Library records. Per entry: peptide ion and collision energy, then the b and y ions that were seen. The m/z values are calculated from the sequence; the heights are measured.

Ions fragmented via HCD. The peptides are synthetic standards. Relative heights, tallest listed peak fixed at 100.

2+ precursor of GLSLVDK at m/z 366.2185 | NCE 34
- 147.113 | 41.2 [y1]
- 171.113 | 25.5 [b2]
- 258.145 | 3.5 [b3]
- 262.140 | 100.0 [y2]
- 361.208 | 51.4 [y3]
- 474.292 | 24.1 [y4]
- 561.324 | 44.6 [y5]

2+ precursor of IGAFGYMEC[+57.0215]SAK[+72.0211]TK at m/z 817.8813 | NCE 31
- 147.113 | 30.3 [y1]
- 171.113 | 66.7 [b2]
- 242.150 | 100.0 [b3]
- 248.160 | 28.6 [y2]
- 389.218 | 9.5 [b4]
- 448.277 | 23.2 [y3]
- 519.314 | 15.6 [y4]
- 606.346 | 15.3 [y5]
- 623.776 | 7.3 [y10++]
- 1029.417 | 2.8 [b9]
- 1246.544 | 22.7 [y10]
- 1387.602 | 0.4 [b12]
- 1521.671 | 1.2 [y13]

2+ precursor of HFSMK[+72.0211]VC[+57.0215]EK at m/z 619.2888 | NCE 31
- 147.113 | 94.2 [y1]
- 276.155 | 27.9 [y2]
- 285.135 | 100.0 [b2]
- 352.165 | 5.5 [b5++]
- 372.167 | 12.7 [b3]
- 401.699 | 3.3 [b6++]
- 481.715 | 1.2 [b7++]
- 503.207 | 8.2 [b4]
- 535.254 | 2.1 [y4]
- 550.759 | 6.5 [y8++]
- 703.323 | 25.8 [b5]
- 735.371 | 2.9 [y5]
- 802.392 | 13.2 [b6]
- 1100.511 | 2.1 [y8]